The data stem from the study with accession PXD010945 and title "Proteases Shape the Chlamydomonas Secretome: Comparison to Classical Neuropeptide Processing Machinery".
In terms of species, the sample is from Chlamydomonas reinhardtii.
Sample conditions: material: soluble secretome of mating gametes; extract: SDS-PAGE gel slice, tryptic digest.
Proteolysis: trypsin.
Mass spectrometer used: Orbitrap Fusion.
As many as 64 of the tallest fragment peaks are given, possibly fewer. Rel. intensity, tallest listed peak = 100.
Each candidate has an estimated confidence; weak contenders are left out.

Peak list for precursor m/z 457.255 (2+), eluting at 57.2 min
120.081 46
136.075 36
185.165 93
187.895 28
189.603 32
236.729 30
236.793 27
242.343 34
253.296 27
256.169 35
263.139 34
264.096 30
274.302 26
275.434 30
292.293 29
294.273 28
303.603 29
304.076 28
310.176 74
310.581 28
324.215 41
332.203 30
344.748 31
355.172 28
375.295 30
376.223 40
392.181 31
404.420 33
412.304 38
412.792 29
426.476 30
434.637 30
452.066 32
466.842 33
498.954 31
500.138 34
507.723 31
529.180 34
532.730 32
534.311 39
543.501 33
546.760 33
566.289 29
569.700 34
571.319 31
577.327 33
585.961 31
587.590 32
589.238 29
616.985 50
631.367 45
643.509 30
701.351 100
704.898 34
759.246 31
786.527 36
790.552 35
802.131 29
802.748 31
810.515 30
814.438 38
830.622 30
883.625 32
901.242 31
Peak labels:
| m/z | ion |
|---|---|
| 136.08 | imm(Y) |
| 185.17 | a2 |
| 310.18 | y2 |
| 376.22 | b3 |
| 701.35 | y5 |
| 814.44 | y6 |
Suggested sequence: VLYVEYK (prob. 0.95)
Mods: none | Molecular formula: C45H68N8O12 | Matched intensity: 17% | Bond coverage: 4 of 6 | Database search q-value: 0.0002 | Organism: Chlamydomonas reinhardtii | Neutral mass: 912.495 Da | Residues whose order the peaks leave open: V4-E5, Y6-K7